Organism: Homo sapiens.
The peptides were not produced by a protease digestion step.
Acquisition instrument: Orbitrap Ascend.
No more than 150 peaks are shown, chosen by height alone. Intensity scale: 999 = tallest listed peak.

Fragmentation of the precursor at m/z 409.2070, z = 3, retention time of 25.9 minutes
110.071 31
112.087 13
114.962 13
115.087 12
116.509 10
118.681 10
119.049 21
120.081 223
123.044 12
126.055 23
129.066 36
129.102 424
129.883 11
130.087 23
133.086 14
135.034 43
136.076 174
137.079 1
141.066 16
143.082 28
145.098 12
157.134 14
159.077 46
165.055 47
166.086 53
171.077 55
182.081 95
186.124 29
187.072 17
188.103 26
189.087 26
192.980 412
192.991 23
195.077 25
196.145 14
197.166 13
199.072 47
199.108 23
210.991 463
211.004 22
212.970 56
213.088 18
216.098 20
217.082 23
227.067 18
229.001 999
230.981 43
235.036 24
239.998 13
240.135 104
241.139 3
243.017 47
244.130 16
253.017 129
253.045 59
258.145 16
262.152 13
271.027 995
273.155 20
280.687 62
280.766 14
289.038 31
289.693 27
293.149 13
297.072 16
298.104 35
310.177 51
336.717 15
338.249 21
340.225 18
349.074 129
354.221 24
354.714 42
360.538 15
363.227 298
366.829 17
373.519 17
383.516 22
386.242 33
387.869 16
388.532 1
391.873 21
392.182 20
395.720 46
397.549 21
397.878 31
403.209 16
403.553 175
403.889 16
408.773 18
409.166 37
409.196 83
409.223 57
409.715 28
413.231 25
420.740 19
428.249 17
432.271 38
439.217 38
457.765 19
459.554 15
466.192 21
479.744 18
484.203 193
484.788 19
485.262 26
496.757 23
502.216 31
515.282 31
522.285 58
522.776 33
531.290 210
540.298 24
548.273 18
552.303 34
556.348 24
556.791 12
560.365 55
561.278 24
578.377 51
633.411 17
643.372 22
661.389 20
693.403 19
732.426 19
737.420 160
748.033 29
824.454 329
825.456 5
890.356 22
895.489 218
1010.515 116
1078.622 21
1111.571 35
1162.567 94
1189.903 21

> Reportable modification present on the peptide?
No modification to report.

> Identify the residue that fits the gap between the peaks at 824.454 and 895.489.
The gap amounts to 71.035; the matching residue is alanine (A) at residue mass 71.037.

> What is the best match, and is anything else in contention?
NTDASGKIEKY 0.99

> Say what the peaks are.
136.076 -> imm(Y), 137.079 -> imm(Y) 13C, 182.081 -> y1, 188.103 -> a2, 199.072 -> b2-NH3, 216.098 -> b2, 293.149 -> y2-NH3, 310.177 -> y2, 439.217 -> y3, 496.757 -> y9-H2O^2+, 522.776 -> b10^2+, 552.303 -> y4, 737.420 -> y6, 824.454 -> y7, 825.456 -> y7 13C, 895.489 -> y8, 1010.515 -> y9, 1111.571 -> y10

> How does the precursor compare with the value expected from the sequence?
Expected m/z 409.2068; deviation +0.4 ppm.

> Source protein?
LIM domain and actin-binding protein 1 (LIMA1, Q9UHB6), residues 180 to 190.

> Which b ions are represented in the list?
b2 and b10.

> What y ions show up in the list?
y1, y2, y3, y4, y6, y7, y8, y9 and y10.